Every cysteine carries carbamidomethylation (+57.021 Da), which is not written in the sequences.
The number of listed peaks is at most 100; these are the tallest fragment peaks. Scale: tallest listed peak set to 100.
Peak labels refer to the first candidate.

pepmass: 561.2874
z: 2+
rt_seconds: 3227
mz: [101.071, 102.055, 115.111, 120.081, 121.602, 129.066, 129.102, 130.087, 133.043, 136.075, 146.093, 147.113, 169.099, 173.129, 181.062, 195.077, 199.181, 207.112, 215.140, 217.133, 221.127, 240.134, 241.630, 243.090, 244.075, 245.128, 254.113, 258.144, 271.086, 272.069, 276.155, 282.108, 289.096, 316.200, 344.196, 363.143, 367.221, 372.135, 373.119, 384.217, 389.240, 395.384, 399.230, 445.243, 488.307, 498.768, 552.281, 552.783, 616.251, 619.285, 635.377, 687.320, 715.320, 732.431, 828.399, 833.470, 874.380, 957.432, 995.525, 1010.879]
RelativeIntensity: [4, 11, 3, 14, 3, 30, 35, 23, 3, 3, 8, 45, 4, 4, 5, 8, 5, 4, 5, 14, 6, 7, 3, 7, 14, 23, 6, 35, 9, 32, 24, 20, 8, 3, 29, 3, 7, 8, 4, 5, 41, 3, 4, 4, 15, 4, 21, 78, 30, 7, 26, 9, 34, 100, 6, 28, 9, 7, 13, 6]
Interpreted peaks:
147.11  y1
276.16  y2
389.24  y3
488.31  y4
635.38  y5
732.43  y6
833.47  y7
289.10  b2
129.10  y1-H2O
130.09  y1-NH3
258.14  y2-H2O
271.09  b2-H2O
272.07  b2-NH3
372.14  b3-H2O
373.12  b3-NH3
616.25  b5-H2O
715.32  b6-H2O
828.40  b7-H2O
101.07  a1
552.28  precursor-H2O++
217.13  int(PF-CO)
245.13  int(PF)
344.20  int(PFV)
445.24  int(TPFV)
102.06  immonium E
120.08  immonium F
133.04  immonium C(cam)
Call: QCTPFVLEK
ID confidence: 99%
Mods: only the fixed ones; Elemental formula: C50H80N12O15S; Monoisotopic mass: 1120.5587 Da; Observed mass: 1120.560 Da

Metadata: The material is from Drosophila melanogaster. Sample conditions: strain: w1118; material: sperm from seminal vesicles; time: 7 days old; medium: cornmeal medium. Cleaved with trypsin. Spectra from Q Exactive.